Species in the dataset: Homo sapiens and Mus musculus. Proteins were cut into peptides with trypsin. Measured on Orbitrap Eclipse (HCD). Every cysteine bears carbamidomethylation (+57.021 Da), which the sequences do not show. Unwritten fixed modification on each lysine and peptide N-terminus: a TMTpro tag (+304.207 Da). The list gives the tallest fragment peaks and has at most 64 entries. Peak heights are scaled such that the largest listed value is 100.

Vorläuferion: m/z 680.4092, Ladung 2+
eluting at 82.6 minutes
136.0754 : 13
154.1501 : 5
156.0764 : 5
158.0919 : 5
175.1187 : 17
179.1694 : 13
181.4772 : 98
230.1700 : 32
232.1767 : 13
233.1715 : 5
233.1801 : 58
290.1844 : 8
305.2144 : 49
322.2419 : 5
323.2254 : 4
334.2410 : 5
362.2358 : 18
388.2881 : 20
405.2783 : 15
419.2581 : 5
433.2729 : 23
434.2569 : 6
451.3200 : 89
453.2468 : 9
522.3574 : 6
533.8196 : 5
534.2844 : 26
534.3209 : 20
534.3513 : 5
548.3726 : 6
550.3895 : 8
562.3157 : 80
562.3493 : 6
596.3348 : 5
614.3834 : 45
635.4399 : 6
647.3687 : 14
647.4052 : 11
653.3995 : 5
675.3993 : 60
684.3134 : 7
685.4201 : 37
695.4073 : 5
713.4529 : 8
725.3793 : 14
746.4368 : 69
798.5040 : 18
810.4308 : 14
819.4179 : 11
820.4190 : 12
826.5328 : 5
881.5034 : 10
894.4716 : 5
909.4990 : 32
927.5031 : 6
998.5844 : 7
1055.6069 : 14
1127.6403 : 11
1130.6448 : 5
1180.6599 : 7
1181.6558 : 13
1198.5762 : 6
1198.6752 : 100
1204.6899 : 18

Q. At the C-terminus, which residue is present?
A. That is lysine (K).

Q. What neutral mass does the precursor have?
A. 1358.804 Da [(m/z − 1.00728) × 2].

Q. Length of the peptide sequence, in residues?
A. It contains 7 residues.

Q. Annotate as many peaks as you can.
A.
451.32,y1 +K
614.38,y2 +Y
685.42,y3 +A
798.50,y4 +L
998.58,y6 +AE
362.24,b1 +G
433.27,b2 +A
562.32,b3 +E
675.40,b4 +L
746.44,b5 +A
909.50,b6 +Y
334.24,a1
405.28,a2
534.32,a3
647.41,a4
881.50,a6
136.08,Imm-Y
305.21,whole tag

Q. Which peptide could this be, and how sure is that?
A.
* GAELAYK (confident, 99%)

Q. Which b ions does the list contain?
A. b1, b2, b3, b4, b5 and b6.

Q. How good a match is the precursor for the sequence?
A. The computed m/z is 680.4100; the error is therefore -1.2 ppm.

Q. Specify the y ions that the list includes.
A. y1, y2, y3, y4 and y6.